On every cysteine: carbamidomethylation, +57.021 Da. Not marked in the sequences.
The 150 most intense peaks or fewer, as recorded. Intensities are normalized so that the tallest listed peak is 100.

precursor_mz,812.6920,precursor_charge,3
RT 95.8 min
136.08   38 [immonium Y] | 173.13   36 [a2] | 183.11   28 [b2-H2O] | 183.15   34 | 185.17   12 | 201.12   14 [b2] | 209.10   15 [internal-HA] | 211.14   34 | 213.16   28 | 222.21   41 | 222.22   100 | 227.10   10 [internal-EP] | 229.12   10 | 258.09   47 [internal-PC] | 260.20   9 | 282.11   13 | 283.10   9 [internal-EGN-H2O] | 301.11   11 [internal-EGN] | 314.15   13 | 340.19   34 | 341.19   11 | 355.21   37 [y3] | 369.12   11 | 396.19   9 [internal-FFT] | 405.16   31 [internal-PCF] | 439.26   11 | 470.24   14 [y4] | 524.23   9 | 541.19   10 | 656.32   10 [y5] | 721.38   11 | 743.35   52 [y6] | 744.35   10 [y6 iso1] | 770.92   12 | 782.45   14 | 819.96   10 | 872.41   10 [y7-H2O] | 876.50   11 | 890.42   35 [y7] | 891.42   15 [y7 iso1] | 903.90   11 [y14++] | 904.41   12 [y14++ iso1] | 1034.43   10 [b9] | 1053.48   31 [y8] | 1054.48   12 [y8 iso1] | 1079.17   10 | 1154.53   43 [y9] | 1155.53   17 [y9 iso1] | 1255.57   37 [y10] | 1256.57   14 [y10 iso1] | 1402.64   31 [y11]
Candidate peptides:
#1 VTEGNEPCFFTTYFSWDHAK - 0.99
Chemical formula: C112H150N26O34S; Precursor mass error: +0.5 ppm; Bonds covered: 11 of 19; Measured neutral mass: 2435.054 Da; Residues the ladder does not order: V1-T2, E3-E6, P7-F9, H18-K20

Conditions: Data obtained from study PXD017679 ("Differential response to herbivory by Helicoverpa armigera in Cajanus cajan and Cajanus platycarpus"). Sample organism: Cajanus cajan. Conditions of this sample: material: leaf. Enzymatic digestion was performed using trypsin. Source instrument: Q Exactive HF.